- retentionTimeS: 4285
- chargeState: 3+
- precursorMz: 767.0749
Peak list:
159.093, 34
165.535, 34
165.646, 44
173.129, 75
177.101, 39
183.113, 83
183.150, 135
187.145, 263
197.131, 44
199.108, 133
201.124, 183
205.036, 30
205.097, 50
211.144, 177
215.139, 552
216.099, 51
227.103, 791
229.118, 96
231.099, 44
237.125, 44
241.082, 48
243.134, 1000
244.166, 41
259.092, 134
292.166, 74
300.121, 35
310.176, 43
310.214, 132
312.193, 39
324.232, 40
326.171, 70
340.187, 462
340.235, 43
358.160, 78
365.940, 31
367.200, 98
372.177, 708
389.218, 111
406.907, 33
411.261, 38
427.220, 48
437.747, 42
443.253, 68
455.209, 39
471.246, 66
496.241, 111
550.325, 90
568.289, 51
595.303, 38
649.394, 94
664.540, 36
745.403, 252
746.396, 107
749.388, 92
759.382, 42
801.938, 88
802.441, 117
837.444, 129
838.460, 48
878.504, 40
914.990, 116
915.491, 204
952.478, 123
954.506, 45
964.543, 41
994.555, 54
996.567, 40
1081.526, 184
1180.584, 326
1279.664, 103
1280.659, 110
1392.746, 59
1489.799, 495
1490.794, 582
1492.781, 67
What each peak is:
y(2) +YK 310.176
y(3) +G 367.200
y(4) +E 496.241
y(5) +V 595.303
y(6) +K[+114.0429] 837.444
y(7) +D 952.478
y(8) +E 1081.526
y(9) +V 1180.584
y(10) +V 1279.664
y(11) +L 1392.746
y(12) +P 1489.799
y(12) 2+ 745.403
y(13) 2+ +L 801.938
y(15) 2+ +PE 914.990
b(2) +IE 243.134
b(3) +E 372.177
b(4) +V 471.246
b(5) +P 568.289
y(2)-H2O 292.166
a(2) 215.139
a(4) 443.253
int. LP-CO 183.150
int. VP 197.131
int. PE-CO 199.108
int. EV-CO 201.124
int. LP 211.144
int. PE 227.103
int. EV 229.118
int. EE-CO 231.099
int. EE-H2O 241.082
int. EE 259.092
int. PLV 310.214
int. LPL 324.232
int. EVP 326.171
int. PEL 340.187
int. EEV 358.160
int. PELPL 550.325
int. PELPLV 649.394
y(13) 2+ M+1 802.441
y(15) 2+ M+1 915.491
y(10) M+1 1280.659
y(12) M+1 1490.794
Best match: IEEVPELPLVVEDK[+114.0429]VEGYK, probability 0.99
Mods: a diglycine remnant of ubiquitin on K14
Chemical formula: C104H167N23O35
Matched intensity: 82%
Backbone bonds with an ion: 16 of 18
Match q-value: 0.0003
Order taken from the database: I1-E2, Y18-K19

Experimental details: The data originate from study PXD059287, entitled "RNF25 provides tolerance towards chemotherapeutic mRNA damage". Species sampled: Homo sapiens. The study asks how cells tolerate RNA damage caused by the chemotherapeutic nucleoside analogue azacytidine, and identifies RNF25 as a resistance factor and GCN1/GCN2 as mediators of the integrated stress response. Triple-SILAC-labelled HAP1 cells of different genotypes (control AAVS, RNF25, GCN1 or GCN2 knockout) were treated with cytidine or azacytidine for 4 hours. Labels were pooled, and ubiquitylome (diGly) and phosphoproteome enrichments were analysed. Sample conditions: strain: HAP1; material: cells; dose: 5 µM; time: 4 hours; extract: diGly (ubiquitin remnant) peptide enrichment. The protease here was trypsin. Acquired on Q Exactive Plus with HCD.